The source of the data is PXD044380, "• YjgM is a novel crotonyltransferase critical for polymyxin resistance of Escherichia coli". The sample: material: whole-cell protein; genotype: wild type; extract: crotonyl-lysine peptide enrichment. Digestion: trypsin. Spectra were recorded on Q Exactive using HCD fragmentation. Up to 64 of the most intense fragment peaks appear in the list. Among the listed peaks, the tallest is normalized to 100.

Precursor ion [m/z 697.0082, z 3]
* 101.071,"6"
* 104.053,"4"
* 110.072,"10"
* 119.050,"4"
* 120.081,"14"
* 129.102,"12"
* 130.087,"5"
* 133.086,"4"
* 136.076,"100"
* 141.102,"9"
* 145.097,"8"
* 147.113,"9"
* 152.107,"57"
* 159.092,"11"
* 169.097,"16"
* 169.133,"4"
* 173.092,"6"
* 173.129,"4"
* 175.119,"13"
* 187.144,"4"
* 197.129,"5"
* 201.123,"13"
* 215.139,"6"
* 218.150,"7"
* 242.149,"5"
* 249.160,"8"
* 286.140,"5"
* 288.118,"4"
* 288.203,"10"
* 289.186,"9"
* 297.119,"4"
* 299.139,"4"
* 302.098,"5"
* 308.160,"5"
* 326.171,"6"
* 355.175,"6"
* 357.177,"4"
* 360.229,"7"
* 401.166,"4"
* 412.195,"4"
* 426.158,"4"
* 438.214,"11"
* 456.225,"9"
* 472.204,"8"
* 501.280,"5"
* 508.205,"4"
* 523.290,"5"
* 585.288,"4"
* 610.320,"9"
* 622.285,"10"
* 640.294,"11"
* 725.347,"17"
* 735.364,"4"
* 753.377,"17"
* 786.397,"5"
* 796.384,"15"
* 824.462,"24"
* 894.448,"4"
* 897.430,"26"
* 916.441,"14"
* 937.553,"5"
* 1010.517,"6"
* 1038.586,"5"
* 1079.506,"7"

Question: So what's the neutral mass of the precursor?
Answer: (m/z − 1.00728) × 3 = 2088.003 Da.

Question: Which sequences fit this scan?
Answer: EGQEK[Crotonyl]IYYITADSYAAAK - 99%

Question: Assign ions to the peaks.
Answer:
101.071 → Q immonium
129.102 → y1-H2O
130.087 → y1-NH3
136.076 → Y immonium
145.097 → y3^2+
147.113 → y1
173.092 → int(TA)
187.144 → int(IT-CO)
197.129 → int(IT-H2O)
201.123 → y2-NH3
215.139 → int(IT)
218.150 → y2
288.118 → int(TAD)
289.186 → y3
297.119 → b3-H2O
308.160 → int(EK[Crotonyl]-H2O)
326.171 → int(EK[Crotonyl])
360.229 → y4
426.158 → b4-H2O
523.290 → y5
610.320 → y6
622.285 → b5-H2O
640.294 → b5
725.347 → y7
735.364 → b6-H2O
753.377 → b6
796.384 → y8
897.430 → y9
916.441 → b7
1010.517 → y10
1079.506 → b8

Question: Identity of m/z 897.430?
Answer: m/z 897.430 is due to y9, that is, the last 9 residues (TADSYAAAK), charge 1+.

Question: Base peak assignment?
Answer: Ion Y immonium is the peak at m/z 136.076: the immonium ion of tyrosine.

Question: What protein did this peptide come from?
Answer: Chaperone protein HtpG (htpG, P0A6Z5), residues 425 to 442.